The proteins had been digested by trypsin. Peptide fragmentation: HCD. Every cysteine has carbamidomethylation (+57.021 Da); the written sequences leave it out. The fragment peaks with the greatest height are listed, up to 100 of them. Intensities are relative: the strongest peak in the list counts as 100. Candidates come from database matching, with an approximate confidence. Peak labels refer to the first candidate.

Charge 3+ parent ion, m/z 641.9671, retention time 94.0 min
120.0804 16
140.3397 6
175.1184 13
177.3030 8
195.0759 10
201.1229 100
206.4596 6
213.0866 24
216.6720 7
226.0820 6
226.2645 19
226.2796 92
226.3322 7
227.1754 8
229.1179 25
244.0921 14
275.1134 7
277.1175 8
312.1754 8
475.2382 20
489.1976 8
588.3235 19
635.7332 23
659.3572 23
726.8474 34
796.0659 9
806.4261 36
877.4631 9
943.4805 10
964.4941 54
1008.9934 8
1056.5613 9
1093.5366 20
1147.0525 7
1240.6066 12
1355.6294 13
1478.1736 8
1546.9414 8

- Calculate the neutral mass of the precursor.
  1922.879 Da, from (m/z − 1.00728) × 3.

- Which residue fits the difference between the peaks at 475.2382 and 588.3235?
  That is a gap of 113.0853, so it matches leucine or isoleucine (L/I) (residue mass 113.0841).

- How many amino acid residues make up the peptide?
  16 residues long.

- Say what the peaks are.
  120.0804 -> F immonium; 175.1184 -> y1; 201.1229 -> a2; 213.0866 -> int(PD); 226.0820 -> int(EN-H2O); 229.1179 -> b2; 244.0921 -> int(EN); 277.1175 -> int(FE); 312.1754 -> y2; 475.2382 -> y3; 489.1976 -> int(PDFE); 588.3235 -> y4; 659.3572 -> y5; 726.8474 -> y12++; 806.4261 -> y6; 877.4631 -> y7; 964.4941 -> y8; 1093.5366 -> y9; 1240.6066 -> y10; 1355.6294 -> y11

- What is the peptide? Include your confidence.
  DLENPDFESAFAIYHR
Chance of being right: 99%
Could also be: none in contention